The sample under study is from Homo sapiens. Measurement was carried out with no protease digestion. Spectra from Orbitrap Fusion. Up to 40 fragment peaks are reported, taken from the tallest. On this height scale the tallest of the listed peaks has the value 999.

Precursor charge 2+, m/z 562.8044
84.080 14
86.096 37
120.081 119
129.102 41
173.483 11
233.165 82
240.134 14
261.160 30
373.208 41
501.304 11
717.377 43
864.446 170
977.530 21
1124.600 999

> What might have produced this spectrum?
FLFSEKPEK (99%)

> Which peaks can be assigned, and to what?
84.080 K-17 immonium, 86.096 L/I immonium, 120.081 F immonium, 129.102 y1-18, 233.165 a2, 261.160 b2, 373.208 y3, 501.304 y4, 717.377 y6, 864.446 y7, 977.530 y8, 1124.600 parent

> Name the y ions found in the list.
y3, y4, y6, y7 and y8.

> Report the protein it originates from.
DNA-dependent protein kinase catalytic subunit (PRKDC, P78527), residues 1965 to 1973.

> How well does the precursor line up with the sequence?
The calculated m/z comes out at 562.8030, for an error of +2.6 ppm.